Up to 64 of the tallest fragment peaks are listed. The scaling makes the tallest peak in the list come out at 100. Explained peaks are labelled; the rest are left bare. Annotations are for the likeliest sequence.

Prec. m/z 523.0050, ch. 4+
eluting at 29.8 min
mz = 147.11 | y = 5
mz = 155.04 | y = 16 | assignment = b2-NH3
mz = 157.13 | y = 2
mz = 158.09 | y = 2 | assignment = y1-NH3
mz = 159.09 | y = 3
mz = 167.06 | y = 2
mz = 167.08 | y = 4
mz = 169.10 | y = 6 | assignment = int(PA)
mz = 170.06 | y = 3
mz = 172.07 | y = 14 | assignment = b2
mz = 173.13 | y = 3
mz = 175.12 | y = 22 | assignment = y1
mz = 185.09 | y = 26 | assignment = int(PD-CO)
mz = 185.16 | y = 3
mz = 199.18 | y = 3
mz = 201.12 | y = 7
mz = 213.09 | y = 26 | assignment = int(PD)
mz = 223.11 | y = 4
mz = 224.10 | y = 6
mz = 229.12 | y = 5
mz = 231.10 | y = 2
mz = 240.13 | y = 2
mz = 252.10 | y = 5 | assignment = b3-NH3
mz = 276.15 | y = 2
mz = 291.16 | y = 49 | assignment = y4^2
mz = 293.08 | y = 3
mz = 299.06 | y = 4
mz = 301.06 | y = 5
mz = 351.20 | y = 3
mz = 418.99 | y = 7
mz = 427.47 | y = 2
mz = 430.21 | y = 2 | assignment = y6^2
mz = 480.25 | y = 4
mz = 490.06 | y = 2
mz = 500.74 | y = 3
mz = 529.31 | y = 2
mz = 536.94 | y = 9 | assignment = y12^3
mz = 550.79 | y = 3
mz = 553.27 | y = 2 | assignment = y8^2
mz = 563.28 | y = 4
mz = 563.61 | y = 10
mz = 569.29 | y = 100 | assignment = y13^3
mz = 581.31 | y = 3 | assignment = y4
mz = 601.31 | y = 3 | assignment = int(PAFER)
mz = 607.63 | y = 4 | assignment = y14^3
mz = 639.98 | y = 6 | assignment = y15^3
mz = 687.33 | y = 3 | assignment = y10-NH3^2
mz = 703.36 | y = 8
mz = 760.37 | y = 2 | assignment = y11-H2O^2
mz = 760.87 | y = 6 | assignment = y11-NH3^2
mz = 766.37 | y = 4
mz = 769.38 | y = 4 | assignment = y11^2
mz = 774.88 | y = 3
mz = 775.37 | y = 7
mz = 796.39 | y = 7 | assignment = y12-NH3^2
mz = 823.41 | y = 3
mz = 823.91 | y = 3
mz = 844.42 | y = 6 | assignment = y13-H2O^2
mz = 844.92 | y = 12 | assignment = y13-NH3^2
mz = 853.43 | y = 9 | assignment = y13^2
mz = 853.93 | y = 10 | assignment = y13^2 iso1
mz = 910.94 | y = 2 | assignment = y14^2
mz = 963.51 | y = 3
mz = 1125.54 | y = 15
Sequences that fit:
1. GNPDPAFERFVYDSYRR, almost certain
Modified residues: none
Calculated mass: 2087.9813 Da
Error: +4.6 ppm
Bonds covered: 9 of 16
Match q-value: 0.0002
Observed mass: 2087.991 Da
Order not fixed by the main ion series: G1-N2, F7-R9, F10-V11, Y12-D13, S14-R16

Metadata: Sampled organism(s): Roseburia intestinalis L1-82. Experimental condition: strain: L1-82; genome: PRJNA30005; medium: YCFA with 0.5% glucose; time: mid-exponential phase. Digestion protease: trypsin. Instrument used: Q Exactive. Fragmentation used: HCD.